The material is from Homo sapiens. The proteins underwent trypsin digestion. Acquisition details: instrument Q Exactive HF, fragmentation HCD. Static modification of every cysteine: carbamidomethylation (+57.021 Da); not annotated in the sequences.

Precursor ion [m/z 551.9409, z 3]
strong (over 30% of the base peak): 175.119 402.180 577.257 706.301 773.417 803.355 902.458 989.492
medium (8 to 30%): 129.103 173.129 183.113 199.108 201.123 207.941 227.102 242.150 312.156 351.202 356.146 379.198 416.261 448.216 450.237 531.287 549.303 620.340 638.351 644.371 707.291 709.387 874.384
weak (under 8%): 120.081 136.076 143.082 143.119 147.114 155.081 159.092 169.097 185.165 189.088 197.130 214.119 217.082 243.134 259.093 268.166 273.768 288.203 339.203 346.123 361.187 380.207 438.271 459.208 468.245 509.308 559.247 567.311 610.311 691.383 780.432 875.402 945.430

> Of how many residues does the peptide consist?
Residue count: 17.

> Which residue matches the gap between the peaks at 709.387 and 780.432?
The spacing comes out at 71.045. That corresponds to alanine (A), residue mass 71.037.

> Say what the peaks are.
803.36 y7 | 175.12 y1 | 402.18 y7++ | 577.26 y5 | 706.30 y6 | 450.24 b5-H2O | 448.22 y4 | 199.11 a2 | 549.30 b6-H2O | 709.39 b8 | 227.10 b2 | 638.35 b7 | 379.20 b4-H2O | 620.34 b7-H2O | 874.38 y8 | 242.15 int AVA | 356.15 int PEE | 189.09 int ES-CO | 780.43 b9 | 339.20 int PAVA | 346.12 int EES | 268.17 int PAV | 217.08 int ES | 567.31 b6 | 468.25 b5 | 438.27 int PAVAV | 691.38 b8-H2O | 259.09 int EE | 361.19 y3 | 509.31 int PAVAVA | 945.43 y9 | 559.25 y5-H2O | 169.10 int PA | 214.12 int AAA | 143.08 int AA

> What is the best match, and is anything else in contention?
1. EPAVAVAAAAPEESADR [0.99]